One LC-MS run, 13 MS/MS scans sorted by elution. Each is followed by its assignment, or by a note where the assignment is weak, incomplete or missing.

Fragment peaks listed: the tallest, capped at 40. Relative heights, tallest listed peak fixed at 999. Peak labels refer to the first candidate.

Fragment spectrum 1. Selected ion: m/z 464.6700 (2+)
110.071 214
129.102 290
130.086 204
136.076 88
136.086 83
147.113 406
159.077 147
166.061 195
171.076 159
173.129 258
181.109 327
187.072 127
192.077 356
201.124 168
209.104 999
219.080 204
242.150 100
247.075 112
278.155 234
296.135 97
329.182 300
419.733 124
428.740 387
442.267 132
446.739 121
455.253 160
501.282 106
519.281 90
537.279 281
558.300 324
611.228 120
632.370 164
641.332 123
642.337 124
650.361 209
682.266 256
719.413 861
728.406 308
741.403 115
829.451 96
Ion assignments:
a2+: 219.080
b2+: 247.075
y5+: 611.228
y6+: 682.266
Candidate peptides:
- DMAMDSCR, probability 45%
Observed mass: 927.325 Da

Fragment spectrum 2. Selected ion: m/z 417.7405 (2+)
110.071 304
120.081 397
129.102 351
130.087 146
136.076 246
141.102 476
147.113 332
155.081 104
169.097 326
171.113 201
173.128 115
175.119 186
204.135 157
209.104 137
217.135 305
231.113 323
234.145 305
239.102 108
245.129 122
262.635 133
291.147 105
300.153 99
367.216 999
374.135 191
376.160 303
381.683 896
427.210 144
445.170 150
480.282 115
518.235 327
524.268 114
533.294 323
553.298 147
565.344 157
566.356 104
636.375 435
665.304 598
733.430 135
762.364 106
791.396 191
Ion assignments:
y1-H2O+: 129.102
y1-NH3+: 130.087
Imm-Y: 136.076
y1+: 147.113
a2+: 171.113
y2+: 204.135
y7++: 367.216
y4+: 480.282
y6+: 636.375
y7+: 733.430
Candidate peptides:
- TPGVYIGK, probability 99%
PTMs: none
Formula: C39H63N9O11
Precursor error: +2.1 ppm
Bond coverage: 5 of 7
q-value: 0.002
Observed mass: 833.466 Da

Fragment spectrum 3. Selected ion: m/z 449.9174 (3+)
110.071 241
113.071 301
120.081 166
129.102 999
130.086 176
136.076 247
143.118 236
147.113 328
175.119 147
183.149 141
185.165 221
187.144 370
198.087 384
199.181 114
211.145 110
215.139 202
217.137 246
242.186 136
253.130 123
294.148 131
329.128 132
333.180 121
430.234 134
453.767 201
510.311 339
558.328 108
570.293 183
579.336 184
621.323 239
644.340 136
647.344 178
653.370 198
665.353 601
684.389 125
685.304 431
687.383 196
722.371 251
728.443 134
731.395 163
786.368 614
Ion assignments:
Imm-H: 110.071
a1+: 113.071
Imm-F: 120.081
y1-H2O+: 129.102
y1-NH3+: 130.086
y1+: 147.113
b2+: 198.087
b3+: 329.128
y5++: 333.180
y7++: 453.767
y8++: 510.311
y5+: 665.353
Candidate peptides:
- (+26)-NGMILKPHFHK, probability 85%
PTMs: an acetaldehyde adduct on the N-terminus
Precursor error: +1.6 ppm
Bond coverage: 5 of 10
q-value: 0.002
Observed mass: 1346.730 Da

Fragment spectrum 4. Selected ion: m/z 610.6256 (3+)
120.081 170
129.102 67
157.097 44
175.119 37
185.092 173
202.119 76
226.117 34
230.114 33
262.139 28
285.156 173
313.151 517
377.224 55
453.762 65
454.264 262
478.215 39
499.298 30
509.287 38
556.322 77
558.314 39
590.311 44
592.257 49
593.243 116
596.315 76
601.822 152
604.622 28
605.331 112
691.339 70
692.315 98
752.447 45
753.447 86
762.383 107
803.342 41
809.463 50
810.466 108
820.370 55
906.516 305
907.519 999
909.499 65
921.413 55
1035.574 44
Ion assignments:
Imm-F: 120.081
y1-H2O+: 129.102
y2+: 262.139
y4+: 478.215
y5+: 593.243
precursor-H2O+++: 604.622
b6+: 691.339
y6+: 692.315
b7+: 762.383
y7-NH3+: 803.342
y7+: 820.370
y8+: 921.413
Candidate peptides:
- KTC(cam)TTVAFTQVN(deam)SEDK, probability 95%
PTMs: carbamidomethylation on C3 and deamidation on N12
Formula: C76H124N20O30S
Precursor error: +2.0 ppm
Bond coverage: 8 of 15
Observed mass: 1828.855 Da

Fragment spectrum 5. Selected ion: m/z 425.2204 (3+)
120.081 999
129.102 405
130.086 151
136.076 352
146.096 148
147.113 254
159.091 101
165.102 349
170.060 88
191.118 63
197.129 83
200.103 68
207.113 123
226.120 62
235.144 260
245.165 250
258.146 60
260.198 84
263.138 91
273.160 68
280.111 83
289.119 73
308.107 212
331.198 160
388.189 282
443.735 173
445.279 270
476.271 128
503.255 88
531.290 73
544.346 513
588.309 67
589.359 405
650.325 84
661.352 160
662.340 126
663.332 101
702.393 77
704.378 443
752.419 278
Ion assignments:
Imm-F: 120.081
y1-H2O+: 129.102
y1-NH3+: 130.086
y1+: 147.113
a2+: 245.165
b2+: 273.160
y3+: 331.198
b3+: 388.189
y8++: 443.735
y6+: 661.352
Candidate peptides:
- (+26)-VFDPQSDKPSK, probability 80%
Observed mass: 1272.639 Da

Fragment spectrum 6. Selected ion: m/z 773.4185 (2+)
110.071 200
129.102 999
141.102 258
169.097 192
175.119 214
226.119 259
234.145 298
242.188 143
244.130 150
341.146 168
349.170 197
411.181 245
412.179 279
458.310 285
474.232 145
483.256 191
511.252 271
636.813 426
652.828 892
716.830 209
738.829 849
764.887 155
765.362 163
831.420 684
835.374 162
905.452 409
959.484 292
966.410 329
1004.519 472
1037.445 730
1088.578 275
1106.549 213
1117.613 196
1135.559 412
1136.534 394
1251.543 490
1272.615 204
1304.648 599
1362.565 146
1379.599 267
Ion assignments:
y1-H2O+: 129.102
GAP internal: 226.119
y2+: 234.145
b2+: 242.188
y3+: 349.170
PTFGA internal: 474.232
PGQSL internal: 483.256
y13++: 652.828
y8+: 831.420
y10+: 959.484
y11+: 1106.549
y13+: 1304.648
Candidate peptides:
- KLPTFGAPGQSLDSK, probability 90%
PTMs: none
Formula: C69H112N18O22
Precursor error: +1.7 ppm
Bond coverage: 6 of 14
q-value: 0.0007
Observed mass: 1544.822 Da

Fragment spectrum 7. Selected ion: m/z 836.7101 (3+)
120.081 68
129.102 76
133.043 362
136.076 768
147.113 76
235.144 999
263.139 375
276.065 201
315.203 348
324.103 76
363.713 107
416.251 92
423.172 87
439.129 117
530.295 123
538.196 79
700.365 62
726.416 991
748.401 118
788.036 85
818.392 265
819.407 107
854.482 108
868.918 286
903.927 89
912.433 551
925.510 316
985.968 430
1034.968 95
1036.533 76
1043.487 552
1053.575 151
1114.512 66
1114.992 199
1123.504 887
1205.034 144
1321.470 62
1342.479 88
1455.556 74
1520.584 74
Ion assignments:
Imm-F: 120.081
y1-H2O+: 129.102
Imm-C(cam): 133.043
Imm-Y: 136.076
y1+: 147.113
a2+: 235.144
b2+: 263.139
C(cam)D internal: 276.065
y3+: 315.203
YC(cam) internal: 324.103
y7++: 363.713
y4+: 416.251
b3+: 423.172
YC(cam)D internal: 439.129
y5+: 530.295
b4+: 538.196
y7+: 726.416
y15++: 818.392
y8+: 854.482
y16++: 868.918
y17-NH3++: 903.927
y17++: 912.433
y9+: 925.510
y18++: 985.968
y19-NH3++: 1034.968
y10-NH3+: 1036.533
y19++: 1043.487
y10+: 1053.575
y20-NH3++: 1114.992
y20++: 1123.504
y21++: 1205.034
b11+: 1342.479
b12+: 1455.556
Candidate peptides:
- VYC(cam)DFSTGETC(cam)IQAQPVNTPAK + a sodium ion in place of a proton (+21.982 Da) (site open), probability 90%
Observed mass: 2507.108 Da

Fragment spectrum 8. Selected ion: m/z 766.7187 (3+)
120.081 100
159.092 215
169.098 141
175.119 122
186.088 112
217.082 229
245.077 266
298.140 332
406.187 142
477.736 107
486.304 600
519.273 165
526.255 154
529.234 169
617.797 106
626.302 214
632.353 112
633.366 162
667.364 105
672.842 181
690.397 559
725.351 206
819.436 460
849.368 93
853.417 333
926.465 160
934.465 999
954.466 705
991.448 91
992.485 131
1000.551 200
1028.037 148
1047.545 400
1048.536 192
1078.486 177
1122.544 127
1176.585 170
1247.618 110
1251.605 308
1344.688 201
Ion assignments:
Imm-F: 120.081
PA internal: 169.098
y1+: 175.119
a2+: 217.082
b2+: 245.077
PAE internal: 298.140
b9++: 477.736
y4+: 486.304
b10++: 526.255
b5+: 529.234
b12-NH3++: 617.797
b6+: 626.302
y5+: 633.366
y12++: 672.842
y6+: 690.397
b7+: 725.351
y7+: 819.436
b8+: 853.417
a9+: 926.465
y8+: 934.465
b9+: 954.466
y9+: 1047.545
b11+: 1122.544
y10+: 1176.585
y11+: 1247.618
b12+: 1251.605
y12+: 1344.688
Candidate peptides:
- DEAGRPVQTPAEIDEGFPLTR, probability 99%
PTMs: none
Formula: C99H156N28O35
Precursor error: +2.4 ppm
Bond coverage: 15 of 20
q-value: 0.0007
Observed mass: 2297.134 Da

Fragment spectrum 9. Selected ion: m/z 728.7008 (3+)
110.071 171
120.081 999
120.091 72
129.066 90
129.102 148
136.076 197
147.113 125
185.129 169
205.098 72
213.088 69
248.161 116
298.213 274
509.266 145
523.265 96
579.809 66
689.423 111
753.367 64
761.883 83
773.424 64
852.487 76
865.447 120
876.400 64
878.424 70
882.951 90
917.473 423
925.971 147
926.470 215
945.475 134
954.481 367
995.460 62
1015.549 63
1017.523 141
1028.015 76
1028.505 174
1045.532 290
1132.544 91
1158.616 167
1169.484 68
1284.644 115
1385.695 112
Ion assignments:
Imm-H: 110.071
Imm-F: 120.081
b2+: 129.066
y1-H2O+: 129.102
Imm-Y: 136.076
y1+: 147.113
AL internal: 185.129
FG internal: 205.098
PD internal: 213.088
y2+: 248.161
y6+: 689.423
y13-NH3++: 753.367
y13++: 761.883
y7+: 852.487
y17++: 925.971
y17++ iso1: 926.470
y18-H2O++: 945.475
y18++: 954.481
y8+: 1015.549
y19++: 1028.015
y11+: 1284.644
y12+: 1385.695
Candidate peptides:
- GAFGSGALHTGPDYYSQLLTK at M+1, probability 99%
PTMs: none
Formula: C99H147N25O31
Bond coverage: 11 of 20
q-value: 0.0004
Observed mass: 2183.081 Da (M+1 peak)

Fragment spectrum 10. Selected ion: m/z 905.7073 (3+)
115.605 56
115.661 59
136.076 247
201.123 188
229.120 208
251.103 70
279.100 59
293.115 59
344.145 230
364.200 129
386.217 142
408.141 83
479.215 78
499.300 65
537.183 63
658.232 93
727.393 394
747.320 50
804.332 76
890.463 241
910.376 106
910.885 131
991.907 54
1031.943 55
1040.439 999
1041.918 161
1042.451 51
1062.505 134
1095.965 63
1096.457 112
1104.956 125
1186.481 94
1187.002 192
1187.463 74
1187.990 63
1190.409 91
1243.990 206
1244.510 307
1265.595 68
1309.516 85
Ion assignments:
Imm-Y: 136.076
a2+: 201.123
b2+: 229.120
DY-CO internal: 251.103
DY internal: 279.100
YE internal: 293.115
b3+: 344.145
y6++: 364.200
y3+: 386.217
EDY internal: 408.141
y4+: 499.300
EDYE internal: 537.183
y6+: 727.393
y14++: 804.332
y7+: 890.463
y16++: 910.376
y16++ iso1: 910.885
y17++: 991.907
y18++: 1040.439
y9+: 1062.505
y19-H2O++: 1095.965
y19-NH3++: 1096.457
y19++: 1104.956
y20++: 1186.481
y21++: 1243.990
Candidate peptides:
- VEDYEPYPDDGMGYGDYPMLPNR + a sodium ion in place of a proton (+21.982 Da) (site open), probability 90%
Observed mass: 2714.100 Da

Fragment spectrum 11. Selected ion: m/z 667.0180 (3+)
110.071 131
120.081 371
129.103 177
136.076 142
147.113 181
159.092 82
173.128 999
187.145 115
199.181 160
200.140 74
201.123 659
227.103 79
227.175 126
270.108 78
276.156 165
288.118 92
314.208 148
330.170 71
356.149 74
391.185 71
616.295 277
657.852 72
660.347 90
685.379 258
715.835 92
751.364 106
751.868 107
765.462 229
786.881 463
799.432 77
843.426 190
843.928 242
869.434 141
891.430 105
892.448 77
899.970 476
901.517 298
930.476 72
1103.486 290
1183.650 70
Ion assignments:
y1-H2O+: 129.103
y1+: 147.113
a2+: 173.128
LI-CO internal: 199.181
b2+: 201.123
LI internal: 227.175
y2+: 276.156
b3+: 314.208
y3+: 391.185
y5+: 616.295
y13++: 715.835
y14++: 751.364
y14++ iso1: 751.868
b8-H2O+: 765.462
y15++: 786.881
y16++: 843.426
y16++ iso1: 843.928
y8+: 869.434
y17++: 899.970
y10+: 1103.486
Candidate peptides:
- TVLIAADVLPDGPVPQDEK plus a sodium ion in place of a proton (+21.982 Da), site not determined, probability 90%
Observed mass: 1998.032 Da

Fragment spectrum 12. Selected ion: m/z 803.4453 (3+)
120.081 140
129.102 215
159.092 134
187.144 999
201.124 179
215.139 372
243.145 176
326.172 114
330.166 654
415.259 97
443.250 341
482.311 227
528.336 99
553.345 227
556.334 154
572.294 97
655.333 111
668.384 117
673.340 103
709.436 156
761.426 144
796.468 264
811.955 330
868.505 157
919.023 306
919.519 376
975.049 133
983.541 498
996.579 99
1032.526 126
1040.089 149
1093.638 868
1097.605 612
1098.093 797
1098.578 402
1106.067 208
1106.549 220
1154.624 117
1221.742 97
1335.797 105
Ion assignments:
Imm-W: 159.092
a2+: 187.144
SL internal: 201.124
b2+: 215.139
NK internal: 243.145
b3+: 330.166
a4+: 415.259
b4+: 443.250
y4+: 482.311
y5+: 553.345
b5+: 572.294
b6-H2O+: 655.333
y13++: 668.384
b6+: 673.340
y7+: 709.436
y14++: 761.426
y8+: 796.468
y15++: 811.955
y16++: 868.505
y17++: 919.023
y17++ iso1: 919.519
y18++: 983.541
y10+: 996.579
y19++: 1040.089
y11+: 1093.638
y20++: 1097.605
y12+: 1221.742
y13+: 1335.797
Candidate peptides:
- TLDIETLTWNKPSLSGVAPLPR, probability 99%
PTMs: none
Formula: C109H178N28O33
Precursor error: +1.2 ppm
Bond coverage: 15 of 21
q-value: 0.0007
Observed mass: 2407.314 Da

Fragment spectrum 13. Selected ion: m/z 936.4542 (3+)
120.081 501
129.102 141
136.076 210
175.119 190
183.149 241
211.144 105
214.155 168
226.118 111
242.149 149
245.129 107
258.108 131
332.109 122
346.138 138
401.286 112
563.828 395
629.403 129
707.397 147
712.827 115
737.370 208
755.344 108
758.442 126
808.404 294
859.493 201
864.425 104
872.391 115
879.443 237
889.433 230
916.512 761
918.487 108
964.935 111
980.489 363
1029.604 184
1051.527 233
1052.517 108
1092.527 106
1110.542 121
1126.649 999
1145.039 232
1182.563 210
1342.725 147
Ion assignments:
Imm-F: 120.081
Imm-Y: 136.076
y1+: 175.119
PI-CO internal: 183.149
PI internal: 211.144
PF internal: 245.129
SED internal: 332.109
b3-H2O+: 346.138
y3+: 401.286
y10++: 563.828
y5+: 629.403
y6+: 758.442
y7+: 859.493
b7+: 872.391
y8+: 916.512
y9+: 1029.604
y10+: 1126.649
y12+: 1342.725
Candidate peptides:
- FSEPFYTYTISEDTPIGTEIDLIR, probability 90%
PTMs: none
Formula: C129H191N27O43
Precursor error: -6.5 ppm
Bond coverage: 10 of 23
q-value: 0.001
Observed mass: 2806.341 Da

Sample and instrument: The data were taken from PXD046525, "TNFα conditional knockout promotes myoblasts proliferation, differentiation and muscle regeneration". The sample analysed here came from Mus musculus. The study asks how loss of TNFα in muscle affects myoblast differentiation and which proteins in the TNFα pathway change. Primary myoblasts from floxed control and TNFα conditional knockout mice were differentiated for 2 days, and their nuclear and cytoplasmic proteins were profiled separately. Sample conditions: material: primary myoblasts; genotype: floxed control (Tnf flox); time: 2 days differentiation; extract: nuclear protein fraction. The peptides come from proteins digested with trypsin. MS instrument: Orbitrap Exploris 480 | fragmentation: HCD.